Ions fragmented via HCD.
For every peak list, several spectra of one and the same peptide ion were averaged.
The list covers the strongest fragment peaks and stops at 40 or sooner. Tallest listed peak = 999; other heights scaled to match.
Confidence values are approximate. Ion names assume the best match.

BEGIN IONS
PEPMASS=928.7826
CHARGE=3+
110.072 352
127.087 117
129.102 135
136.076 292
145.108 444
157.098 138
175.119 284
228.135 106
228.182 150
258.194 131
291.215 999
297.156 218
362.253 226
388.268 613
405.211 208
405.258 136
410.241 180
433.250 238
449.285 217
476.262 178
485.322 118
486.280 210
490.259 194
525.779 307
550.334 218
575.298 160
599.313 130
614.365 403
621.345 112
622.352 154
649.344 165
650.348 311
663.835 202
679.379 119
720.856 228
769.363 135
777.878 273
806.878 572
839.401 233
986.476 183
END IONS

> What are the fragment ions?
ion	m/z
y1	291.215
y2	362.253
y3	449.285
y4	550.334
y5	679.379
y6	839.401
y7	986.476
b6^2	490.259
b7^2	525.779
b8^2	599.313
b9^2	663.835
b10^2	720.856
b11^2	777.878
b11-NH3^2	769.363
whole tag	145.108

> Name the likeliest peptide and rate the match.
#1 (+144.10)-DEGK(+144.10)NFAFENNMLFC(+57.02)ETSAK(+144.10), very strong, 99%